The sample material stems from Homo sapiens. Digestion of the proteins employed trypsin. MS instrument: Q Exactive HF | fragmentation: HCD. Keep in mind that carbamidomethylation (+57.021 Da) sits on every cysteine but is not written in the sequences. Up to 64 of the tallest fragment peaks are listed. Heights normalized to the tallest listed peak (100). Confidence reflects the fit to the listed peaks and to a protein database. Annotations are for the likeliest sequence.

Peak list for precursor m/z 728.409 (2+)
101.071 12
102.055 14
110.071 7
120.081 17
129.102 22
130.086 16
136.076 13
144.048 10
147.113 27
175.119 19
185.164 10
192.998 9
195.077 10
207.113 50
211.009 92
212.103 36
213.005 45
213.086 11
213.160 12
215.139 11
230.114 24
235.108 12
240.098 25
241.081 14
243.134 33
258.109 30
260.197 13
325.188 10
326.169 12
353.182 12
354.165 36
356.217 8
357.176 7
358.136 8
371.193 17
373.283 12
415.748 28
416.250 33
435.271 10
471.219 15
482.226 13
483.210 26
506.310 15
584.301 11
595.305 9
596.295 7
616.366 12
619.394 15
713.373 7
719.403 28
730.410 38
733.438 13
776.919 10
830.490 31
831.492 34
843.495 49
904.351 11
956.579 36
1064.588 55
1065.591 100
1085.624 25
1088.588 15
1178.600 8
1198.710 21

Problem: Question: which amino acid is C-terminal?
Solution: K, lysine.

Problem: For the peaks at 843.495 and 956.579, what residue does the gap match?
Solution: The spacing comes out at 113.084. That corresponds to leucine or isoleucine (L/I), residue mass 113.084.

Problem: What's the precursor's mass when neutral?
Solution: A neutral mass of 1454.803 Da follows from (m/z − 1.00728) × 2.

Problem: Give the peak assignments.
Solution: y1 at 147.113 | y2 at 260.197 | y3 at 373.283 | y5 at 616.366 | y6 at 730.410 | y7 at 843.495 | y8 at 956.579 | y9 at 1085.624 | y10 at 1198.710 | b2 at 258.109 | b3 at 371.193 | y1-H2O at 129.102 | y1-NH3 at 130.086 | b2-H2O at 240.098 | b2-NH3 at 241.081 | b3-H2O at 353.182 | b3-NH3 at 354.165 | b4-H2O at 482.226 | b4-NH3 at 483.210 | b5-H2O at 595.305 | b5-NH3 at 596.295 | b10-H2O at 1178.600 | a1 at 101.071 | a2 at 230.114 | precursor-H2O++ at 719.403 | LEL internal at 356.217 | NEL internal at 357.176 | NNE internal at 358.136 | LNNE internal at 471.219 | imm. E at 102.055

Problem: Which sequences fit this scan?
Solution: QELELLNNELLK
Certainty: secure, 99%

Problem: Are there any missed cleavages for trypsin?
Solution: No missed sites.